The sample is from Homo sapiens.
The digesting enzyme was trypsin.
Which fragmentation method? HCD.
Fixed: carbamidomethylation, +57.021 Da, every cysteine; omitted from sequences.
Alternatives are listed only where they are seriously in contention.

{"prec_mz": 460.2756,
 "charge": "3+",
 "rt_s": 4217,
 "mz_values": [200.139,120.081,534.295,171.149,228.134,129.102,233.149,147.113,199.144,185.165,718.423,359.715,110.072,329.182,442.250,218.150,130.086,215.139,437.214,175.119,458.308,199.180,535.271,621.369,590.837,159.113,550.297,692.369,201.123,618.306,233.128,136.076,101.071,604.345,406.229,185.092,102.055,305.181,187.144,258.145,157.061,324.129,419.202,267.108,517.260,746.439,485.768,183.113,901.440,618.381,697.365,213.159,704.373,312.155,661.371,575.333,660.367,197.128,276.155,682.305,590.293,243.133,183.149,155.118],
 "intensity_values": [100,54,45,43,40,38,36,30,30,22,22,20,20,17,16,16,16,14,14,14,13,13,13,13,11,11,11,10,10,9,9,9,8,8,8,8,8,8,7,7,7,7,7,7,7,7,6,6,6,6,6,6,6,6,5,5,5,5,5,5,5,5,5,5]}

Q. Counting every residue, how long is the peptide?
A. A total of 13 residues.

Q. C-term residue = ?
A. Lysine, i.e. K.

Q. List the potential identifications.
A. VVIPSHQVSTLAK - highly likely

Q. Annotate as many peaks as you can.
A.
147.113	y1 +K
218.150	y2 +A
618.381	y6
746.439	y7 +Q
442.250	y8(2+) +H
485.768	y9(2+) +S
534.295	y10(2+) +P
590.837	y11(2+) +I
199.144	b2 +VV
129.102	y1-H2O
130.086	y1-NH3
200.139	y2-H2O
201.123	y2-NH3
171.149	a2
101.071	imm Q
110.072	imm H

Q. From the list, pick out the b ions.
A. b2.

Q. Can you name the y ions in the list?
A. y1, y2, y6, y7, y8, y9, y10 and y11.